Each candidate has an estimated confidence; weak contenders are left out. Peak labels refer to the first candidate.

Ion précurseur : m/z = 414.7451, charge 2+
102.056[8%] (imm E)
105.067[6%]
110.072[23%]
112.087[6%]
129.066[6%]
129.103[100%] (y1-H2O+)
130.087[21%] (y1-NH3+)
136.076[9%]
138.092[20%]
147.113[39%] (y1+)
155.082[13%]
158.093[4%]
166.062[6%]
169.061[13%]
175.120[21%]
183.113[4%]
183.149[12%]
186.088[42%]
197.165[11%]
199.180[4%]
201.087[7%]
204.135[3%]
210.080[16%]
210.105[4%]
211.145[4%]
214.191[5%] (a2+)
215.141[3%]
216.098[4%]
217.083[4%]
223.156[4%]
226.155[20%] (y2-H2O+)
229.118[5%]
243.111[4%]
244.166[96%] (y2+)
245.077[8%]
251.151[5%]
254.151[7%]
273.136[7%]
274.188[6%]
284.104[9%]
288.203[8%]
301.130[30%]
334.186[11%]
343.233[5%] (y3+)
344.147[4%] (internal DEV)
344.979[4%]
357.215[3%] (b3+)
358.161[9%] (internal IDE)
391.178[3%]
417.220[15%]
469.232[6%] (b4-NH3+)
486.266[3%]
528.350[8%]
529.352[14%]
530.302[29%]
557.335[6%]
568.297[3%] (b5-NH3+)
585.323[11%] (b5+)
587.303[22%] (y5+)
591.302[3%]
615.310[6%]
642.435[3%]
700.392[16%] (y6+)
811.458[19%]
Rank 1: KIDEVPK [99%]
Molecular formula: C37H65N9O12 | Bonds covered: 6 of 6 | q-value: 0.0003 | Protein's organism: Bacillus subtilis | Order taken from the database: none

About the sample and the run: Species: Bacillus subtilis subsp. subtilis str. 168. The sample: strain: 168. Enzymatic digestion was performed using trypsin. Analysis was carried out on Q Exactive.